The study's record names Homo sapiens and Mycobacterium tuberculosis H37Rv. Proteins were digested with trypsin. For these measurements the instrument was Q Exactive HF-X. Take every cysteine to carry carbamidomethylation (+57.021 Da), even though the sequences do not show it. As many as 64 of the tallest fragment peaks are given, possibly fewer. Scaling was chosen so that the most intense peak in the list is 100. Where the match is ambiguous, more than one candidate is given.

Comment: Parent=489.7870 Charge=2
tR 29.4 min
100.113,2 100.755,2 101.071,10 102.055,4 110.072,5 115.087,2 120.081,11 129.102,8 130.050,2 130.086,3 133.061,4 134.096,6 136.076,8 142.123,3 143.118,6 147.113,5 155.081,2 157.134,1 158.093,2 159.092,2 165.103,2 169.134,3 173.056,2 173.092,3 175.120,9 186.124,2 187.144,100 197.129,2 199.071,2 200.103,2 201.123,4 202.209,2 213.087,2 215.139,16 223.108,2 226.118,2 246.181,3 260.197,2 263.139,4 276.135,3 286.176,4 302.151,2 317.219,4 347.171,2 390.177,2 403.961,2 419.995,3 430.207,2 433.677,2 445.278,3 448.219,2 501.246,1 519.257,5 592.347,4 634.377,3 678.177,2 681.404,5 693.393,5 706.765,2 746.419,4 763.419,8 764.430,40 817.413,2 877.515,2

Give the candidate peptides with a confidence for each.
  TIATFQAVK	99%

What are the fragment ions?
m/z 101.071: imm(Q)
m/z 120.081: imm(F)
m/z 129.102: y(1)-H2O
m/z 130.086: y(1)-NH3
m/z 147.113: y(1)
m/z 155.081: internal-AT-H2O
m/z 173.092: internal-AT
m/z 187.144: a(2)
m/z 197.129: b(2)-H2O
m/z 200.103: internal-QA
m/z 215.139: b(2)
m/z 246.181: y(2)
m/z 276.135: internal-FQ
m/z 286.176: b(3)
m/z 317.219: y(3)
m/z 347.171: internal-FQA
m/z 445.278: y(4)
m/z 448.219: internal-ATFQ
m/z 592.347: y(5)
m/z 693.393: y(6)
m/z 746.419: y(7)-H2O
m/z 764.430: y(7)
m/z 877.515: y(8)

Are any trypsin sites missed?
No site was missed.

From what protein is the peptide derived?
Probable acyl-CoA dehydrogenase FadE22 (fadE22, I6X654, Mycobacterium tuberculosis), residues 242 to 250.

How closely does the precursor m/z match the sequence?
The error is +5.0 ppm, given a calculated m/z of 489.7846.